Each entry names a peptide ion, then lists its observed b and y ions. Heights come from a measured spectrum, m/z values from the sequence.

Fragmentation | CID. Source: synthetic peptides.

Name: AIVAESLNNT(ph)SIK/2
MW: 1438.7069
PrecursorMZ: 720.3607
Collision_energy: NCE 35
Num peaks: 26
260.1969 4 y2
284.1969 36 b3
347.2289 12 y3
355.2340 20 b4
378.6680 3 y6^2+
478.7261 4 y8^2+
484.2766 28 b5
528.2429 18 y4
543.2474 11 y9^2+
571.3086 29 b6
578.7659 18 y10^2+
628.3001 87 y11^2+
642.2858 32 y5
684.3926 52 b7
684.8422 14 y12^2+
756.3287 92 y6
798.4356 8 b8
869.4128 43 y7
912.4785 18 b9
956.4448 100 y8
1085.4874 41 y9
1093.4926 3 b10
1156.5245 44 y10
1180.5245 2 b11
1255.5930 9 y11
1293.6086 9 b12

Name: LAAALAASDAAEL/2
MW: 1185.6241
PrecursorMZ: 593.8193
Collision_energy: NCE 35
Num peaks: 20
185.1284 2 b2
256.1656 7 b3
261.1445 10 y2
327.2027 5 b4
332.1816 15 y3
403.2187 5 y4
440.2867 49 b5
511.3239 63 b6
518.2457 29 y5
582.3610 80 b7
605.2777 32 y6
669.3930 15 b8
676.3148 56 y7
747.3519 41 y8
784.4199 7 b9
855.4570 12 b10
860.4360 12 y9
926.4942 44 b11
931.4731 5 y10
1055.5367 100 b12

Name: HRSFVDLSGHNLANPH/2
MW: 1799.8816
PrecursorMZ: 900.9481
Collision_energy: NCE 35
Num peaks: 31
381.1993 10 b3
438.2096 12 y4
500.2540 2 b9^2+
528.2678 5 b4
551.2936 14 y5
568.7834 27 b10^2+
625.8049 10 b11^2+
627.3362 8 b5
637.3178 2 y12^2+
665.3365 15 y6
682.3469 17 b12^2+
717.8655 15 b13^2+
742.3631 100 b6
754.3680 3 y14^2+
774.8870 80 b14^2+
802.3954 7 y7
823.4133 32 b15^2+
832.4186 41 y15^2+
855.4471 32 b7
859.4169 10 y8
942.4792 12 b8
946.4490 12 y9
999.5007 8 b9
1059.5330 59 y10
1136.5596 25 b10
1174.5599 7 y11
1250.6025 14 b11
1363.6865 10 b12
1434.7236 27 b13
1507.7288 7 y14
1548.7666 88 b14

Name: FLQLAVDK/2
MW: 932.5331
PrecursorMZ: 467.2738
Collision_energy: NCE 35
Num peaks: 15
147.1128 1 y1
261.1598 35 b2
262.1397 10 y2
337.1976 6 y6^2+
361.2082 8 y3
389.2183 17 b3
393.7396 5 y7^2+
432.2453 13 y4
502.3024 5 b4
545.3293 34 y5
573.3395 5 b5
672.4079 5 b6
673.3879 100 y6
786.4720 6 y7
787.4349 5 b7

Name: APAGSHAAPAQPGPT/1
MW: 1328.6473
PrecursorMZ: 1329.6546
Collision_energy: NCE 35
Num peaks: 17
521.2466 2 b6
592.2838 9 b7
663.3209 37 b8
667.3409 19 y7
738.3781 14 y8
760.3737 3 b9
809.4152 3 y9
831.4108 9 b10
946.4741 6 y10
959.4694 100 b11
1033.5061 2 y11
1056.5221 3 b12
1090.5276 33 y12
1113.5436 10 b13
1161.5647 21 y13
1210.5963 2 b14
1258.6174 4 y14

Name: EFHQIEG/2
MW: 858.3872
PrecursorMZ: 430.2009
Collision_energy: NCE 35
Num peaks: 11
205.0819 16 y2
318.1660 2 y3
328.1635 6 b5^2+
365.6796 4 y6^2+
392.6848 100 b6^2+
414.1772 4 b3
446.2245 2 y4
542.2358 4 b4
583.2834 2 y5
655.3198 34 b5
784.3624 4 b6

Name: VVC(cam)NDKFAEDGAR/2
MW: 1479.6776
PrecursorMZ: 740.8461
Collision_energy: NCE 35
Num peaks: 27
246.1561 7 y2
303.1775 44 y3
359.1747 11 b3
418.2045 19 y4
447.2274 4 y8^2+
473.2177 7 b4
504.7409 7 y9^2+
532.2475 4 b9^2+
547.2471 19 y5
561.7623 7 y10^2+
588.2446 26 b5
589.7610 7 b10^2+
618.2842 52 y6
641.7776 100 y11^2+
653.7902 7 b12^2+
691.3119 44 y12^2+
716.3396 11 b6
765.3526 63 y7
863.4080 15 b7
893.4476 33 y8
934.4451 4 b8
1008.4745 15 y9
1063.4877 11 b9
1122.5175 22 y10
1178.5146 33 b10
1282.5481 11 y11
1306.5732 4 b12